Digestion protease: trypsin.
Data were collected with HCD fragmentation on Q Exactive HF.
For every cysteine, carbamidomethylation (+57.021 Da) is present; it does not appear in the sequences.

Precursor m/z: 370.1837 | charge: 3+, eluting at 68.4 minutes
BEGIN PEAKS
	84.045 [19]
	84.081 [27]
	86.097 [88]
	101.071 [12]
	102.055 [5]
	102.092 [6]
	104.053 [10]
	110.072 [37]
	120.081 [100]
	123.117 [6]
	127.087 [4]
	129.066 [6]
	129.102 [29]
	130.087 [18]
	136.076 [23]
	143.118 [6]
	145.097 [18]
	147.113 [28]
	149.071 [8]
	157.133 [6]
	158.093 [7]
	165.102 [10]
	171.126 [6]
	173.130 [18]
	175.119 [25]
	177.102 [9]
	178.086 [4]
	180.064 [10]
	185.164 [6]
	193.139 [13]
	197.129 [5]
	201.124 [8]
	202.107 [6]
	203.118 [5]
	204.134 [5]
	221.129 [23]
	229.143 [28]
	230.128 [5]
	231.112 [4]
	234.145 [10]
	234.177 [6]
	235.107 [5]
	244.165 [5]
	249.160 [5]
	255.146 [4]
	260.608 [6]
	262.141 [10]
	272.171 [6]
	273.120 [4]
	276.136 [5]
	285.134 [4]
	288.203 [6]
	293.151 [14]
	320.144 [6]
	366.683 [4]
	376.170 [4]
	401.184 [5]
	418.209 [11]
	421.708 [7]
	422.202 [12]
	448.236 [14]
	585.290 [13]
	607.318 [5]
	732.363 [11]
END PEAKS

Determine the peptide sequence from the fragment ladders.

The 3+ precursor ion, m/z 370.1837, has neutral mass 1107.529 Da.

The y ladder begins at 19.018 (water plus a proton) and is read from the C-terminus:
y1 175.119: +156.101 = R
y2 288.203: +113.084 = L/I
y3 448.236: +160.033 = C(+57.02)
y4 585.290: +137.054 = H
y5 732.363: +147.073 = F
Between the last y ion and the whole peptide (MH+): 376.17 = residues not identified by this step

So far the sequence reads [gap 376.17]FHCLR, with masses in place of the unread parts. Leu and Ile weigh the same, so both are written L.

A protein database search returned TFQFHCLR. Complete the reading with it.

TFQ accounts for the 376.17 gap (calc. 376.175).
The whole peptide comes to 1107.528 Da, against 1107.529 measured.

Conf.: 99%
Assigned peaks: [(84.045, "imm Q-NH3"), (86.097, "imm L/I"), (101.071, "imm Q"), (110.072, "imm H"), (120.081, "imm F"), (158.093, "y1-NH3"), (175.119, "y1"), (221.129, "a2"), (231.112, "b2-H2O"), (276.136, "int FQ"), (285.134, "int FH"), (288.203, "y2"), (293.151, "y4++"), (366.683, "y5++"), (422.202, "y6-NH3++"), (448.236, "y3"), (585.290, "y4"), (732.363, "y5")]